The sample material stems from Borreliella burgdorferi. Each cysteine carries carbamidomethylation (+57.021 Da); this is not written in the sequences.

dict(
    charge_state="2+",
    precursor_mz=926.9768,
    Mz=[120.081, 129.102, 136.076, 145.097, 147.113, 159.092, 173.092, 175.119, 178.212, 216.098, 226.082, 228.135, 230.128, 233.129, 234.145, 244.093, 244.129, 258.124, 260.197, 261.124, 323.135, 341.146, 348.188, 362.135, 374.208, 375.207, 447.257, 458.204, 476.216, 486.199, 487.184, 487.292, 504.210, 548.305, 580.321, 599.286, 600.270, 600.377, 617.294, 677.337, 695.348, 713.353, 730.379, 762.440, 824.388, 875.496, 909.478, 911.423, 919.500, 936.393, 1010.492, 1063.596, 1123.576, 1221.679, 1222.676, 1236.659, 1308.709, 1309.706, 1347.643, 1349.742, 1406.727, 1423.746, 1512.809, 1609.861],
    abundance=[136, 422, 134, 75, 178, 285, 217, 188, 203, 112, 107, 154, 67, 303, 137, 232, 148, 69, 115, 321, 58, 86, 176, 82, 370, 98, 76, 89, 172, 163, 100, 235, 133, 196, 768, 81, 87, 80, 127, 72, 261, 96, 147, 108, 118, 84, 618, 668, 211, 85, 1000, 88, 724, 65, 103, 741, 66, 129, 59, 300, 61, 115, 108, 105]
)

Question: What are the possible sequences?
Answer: ENPYLLIVSEN(+0.98)GYGKR (firm, 99%)

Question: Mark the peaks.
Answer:
  136.076 immonium Y
  175.119 y(1)
  216.098 a(2)
  226.082 b(2)-H2O
  233.129 int(PY-CO)
  244.093 b(2)
  261.124 int(PY)
  323.135 b(3)-H2O
  341.146 b(3)
  374.208 int(PYL)
  375.207 int(PYL)+i
  476.216 a(4)
  486.199 b(4)-H2O
  487.184 b(4)-NH3
  487.292 int(PYLL)
  504.210 b(4)
  580.321 y(5)
  599.286 b(5)-H2O
  600.270 b(5)-NH3
  600.377 int(PYLLI)
  617.294 b(5)
  695.348 y(6)
  713.353 b(6)-NH3
  730.379 b(6)
  824.388 y(7)
  911.423 y(8)
  1010.492 y(9)
  1123.576 y(10)
  1236.659 y(11)
  1349.742 y(12)
  1512.809 y(13)
  1609.861 y(14)

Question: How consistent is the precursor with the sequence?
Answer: m/z (calc) = 926.9756; error = +1.3 ppm.